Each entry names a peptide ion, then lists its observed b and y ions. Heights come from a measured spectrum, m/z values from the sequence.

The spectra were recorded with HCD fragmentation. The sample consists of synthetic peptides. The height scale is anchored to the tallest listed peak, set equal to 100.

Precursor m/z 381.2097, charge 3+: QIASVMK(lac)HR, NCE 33
156.593 (9) (y2++);
175.119 (47) (y1);
256.651 (6) (y3++);
312.178 (44) (y2);
313.187 (6) (b3);
322.171 (20) (y4++);
371.705 (9) (y5++);
415.221 (10) (y6++);
415.726 (3) (b7++);
450.740 (4) (y7++);
499.287 (2) (b5);
512.294 (72) (y3);
643.334 (100) (y4);
742.403 (22) (y5);
829.435 (13) (y6);
830.444 (6) (b7);
900.472 (4) (y7)

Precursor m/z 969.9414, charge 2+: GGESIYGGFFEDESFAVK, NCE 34
115.050 (20) (b2);
147.113 (22) (y1);
244.093 (38) (b3);
246.181 (15) (y2);
317.218 (24) (y3);
331.125 (56) (b4);
444.209 (9) (b5);
464.287 (33) (y4);
551.319 (40) (y5);
680.361 (38) (y6);
795.388 (29) (y7);
924.431 (26) (y8);
1071.499 (45) (y9);
1275.589 (48) (y11);
1332.611 (100) (y12);
1495.674 (98) (y13);
1608.758 (8) (y14)

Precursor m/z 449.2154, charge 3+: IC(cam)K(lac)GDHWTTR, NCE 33
175.119 (52) (y1);
276.167 (18) (y2);
350.680 (20) (y5++);
377.214 (69) (y3);
408.193 (5) (y6++);
436.704 (20) (y7++);
536.762 (68) (y8++);
563.294 (83) (y4);
700.353 (77) (y5);
815.379 (19) (y6);
872.401 (100) (y7);
1072.517 (10) (y8)

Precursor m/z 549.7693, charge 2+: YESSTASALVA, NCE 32
189.123 (100) (y2);
293.113 (25) (b2);
302.207 (1) (y3);
380.145 (13) (b3);
568.225 (6) (b5);
639.262 (7) (b6);
726.294 (11) (b7);
797.331 (27) (b8);
806.425 (1) (y9);
910.415 (12) (b9);
1009.484 (1) (b10)

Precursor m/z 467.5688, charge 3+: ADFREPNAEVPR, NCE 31
136.589 (2) (y2++);
175.119 (100) (y1);
186.124 (4) (y3++);
187.071 (40) (b2);
272.172 (67) (y2);
286.164 (9) (y5++);
310.145 (2) (b5++);
371.240 (67) (y3);
391.711 (8) (y7++);
415.693 (9) (b7++);
451.212 (5) (b8++);
456.233 (11) (y8++);
490.241 (7) (b4);
500.283 (54) (y4);
534.283 (28) (y9++);
571.320 (43) (y5);
607.817 (68) (y10++);
613.794 (2) (b11++);
619.283 (35) (b5);
665.331 (34) (y11++);
685.363 (11) (y6);
716.336 (12) (b6);
782.416 (12) (y7);
830.379 (16) (b7);
901.416 (1) (b8);
911.458 (2) (y8);
1030.459 (1) (b9)

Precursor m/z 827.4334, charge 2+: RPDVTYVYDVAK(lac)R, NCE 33
175.119 (47) (y1);
254.161 (30) (b2);
369.188 (60) (b3);
412.219 (25) (y6++);
446.272 (6) (y3);
468.257 (5) (b4);
545.341 (100) (y4);
555.267 (4) (b9++);
660.367 (4) (y5);
732.367 (6) (b6);
823.431 (9) (y6);
831.436 (11) (b7);
922.499 (9) (y7);
994.499 (8) (b8);
1085.563 (11) (y8);
1109.526 (93) (b9);
1186.610 (18) (y9);
1208.595 (12) (b10);
1279.632 (18) (b11);
1285.679 (71) (y10);
1400.706 (19) (y11);
1479.748 (13) (b12);
1497.758 (34) (y12)

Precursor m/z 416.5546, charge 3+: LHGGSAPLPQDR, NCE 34
175.119 (43) (y1);
251.150 (17) (b2);
258.132 (19) (y4++);
290.146 (8) (y2);
418.204 (14) (y3);
515.257 (100) (y4);
523.262 (70) (b6)

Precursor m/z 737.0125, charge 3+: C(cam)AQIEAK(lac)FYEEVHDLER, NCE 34
175.119 (100) (y1);
417.246 (23) (y3);
669.331 (35) (y5);
768.400 (34) (y6);
804.389 (16) (y12++);
896.896 (19) (b14++);
897.442 (22) (y7);
1026.485 (32) (y8);
1189.548 (63) (y9);
1336.617 (68) (y10)

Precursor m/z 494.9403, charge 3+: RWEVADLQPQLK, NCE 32
147.113 (40) (y1);
260.197 (18) (y2);
421.243 (1) (y7++);
472.230 (25) (b3);
485.308 (67) (y4);
548.283 (2) (b9++);
571.299 (31) (b4);
613.367 (9) (y5);
642.336 (11) (b5);
726.451 (6) (y6);
757.363 (100) (b6);
841.478 (7) (y7);
870.447 (13) (b7);
912.515 (3) (y8);
998.505 (3) (b8)